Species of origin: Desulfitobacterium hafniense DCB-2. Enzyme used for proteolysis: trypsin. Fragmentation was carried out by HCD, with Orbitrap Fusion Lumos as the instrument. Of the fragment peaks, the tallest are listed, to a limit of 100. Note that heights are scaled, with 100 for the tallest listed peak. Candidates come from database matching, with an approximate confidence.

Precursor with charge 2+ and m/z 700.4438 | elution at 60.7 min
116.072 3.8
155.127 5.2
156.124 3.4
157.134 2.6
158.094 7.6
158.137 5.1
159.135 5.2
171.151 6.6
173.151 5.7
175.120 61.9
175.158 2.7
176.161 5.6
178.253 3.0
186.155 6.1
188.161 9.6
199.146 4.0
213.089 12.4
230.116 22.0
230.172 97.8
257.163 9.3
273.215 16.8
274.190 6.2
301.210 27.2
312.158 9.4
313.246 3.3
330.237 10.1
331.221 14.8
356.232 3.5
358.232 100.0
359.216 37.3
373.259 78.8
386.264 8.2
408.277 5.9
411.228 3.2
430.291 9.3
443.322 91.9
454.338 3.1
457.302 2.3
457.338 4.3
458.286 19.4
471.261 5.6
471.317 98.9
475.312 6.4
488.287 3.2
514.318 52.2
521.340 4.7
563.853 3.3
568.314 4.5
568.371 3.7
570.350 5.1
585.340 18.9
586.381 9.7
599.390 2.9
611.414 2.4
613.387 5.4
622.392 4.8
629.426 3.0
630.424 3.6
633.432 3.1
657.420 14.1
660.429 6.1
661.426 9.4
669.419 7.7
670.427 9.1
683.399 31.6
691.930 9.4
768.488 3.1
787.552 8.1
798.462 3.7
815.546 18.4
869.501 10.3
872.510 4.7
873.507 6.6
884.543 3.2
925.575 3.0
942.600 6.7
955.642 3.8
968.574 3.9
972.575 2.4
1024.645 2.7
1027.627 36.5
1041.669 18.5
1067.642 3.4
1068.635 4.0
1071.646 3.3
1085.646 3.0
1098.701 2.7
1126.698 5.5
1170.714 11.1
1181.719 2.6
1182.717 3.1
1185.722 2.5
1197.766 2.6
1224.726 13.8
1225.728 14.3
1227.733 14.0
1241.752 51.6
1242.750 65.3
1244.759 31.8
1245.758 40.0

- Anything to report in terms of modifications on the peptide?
  The answer is yes: a TMT 6/10/11-plex tag on the N-terminus and a TMT 6/10/11-plex tag on K3.

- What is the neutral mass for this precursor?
  Mass (neutral) 1398.873 Da, computed as (m/z − 1.00728) × 2.

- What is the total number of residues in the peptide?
  The peptide is 8 residues long.

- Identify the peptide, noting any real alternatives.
  [TMT6plex]-EVK[TMT6plex]PDVVR (99%)

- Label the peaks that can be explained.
  intact tag at 230.172, y3 at 373.259, y1 at 175.120, b5(2+) at 514.318, b1 at 359.216, b5 at 1027.627, b2 at 458.286, y5 at 585.340, y7 at 1041.669, b3 at 815.546, a1 at 331.221, internal PDV at 312.158, prec-NH3(2+) at 691.930, y2-NH3 at 257.163, a2 at 430.291, a3 at 787.552, internal VK[TMT6plex]PD at 669.419, y1-NH3 at 158.094, y6 at 942.600, y2 at 274.190, y4-NH3 at 471.261, b6 at 1126.698, b7(2+) at 613.387, internal K[TMT6plex]PD at 570.350, y7(2+) at 521.340, y5-NH3 at 568.314, y3-NH3 at 356.232, b6(2+) at 563.853, internal PDVV at 411.228, y4 at 488.287, y6-NH3 at 925.575, y7-NH3 at 1024.645, a6 at 1098.701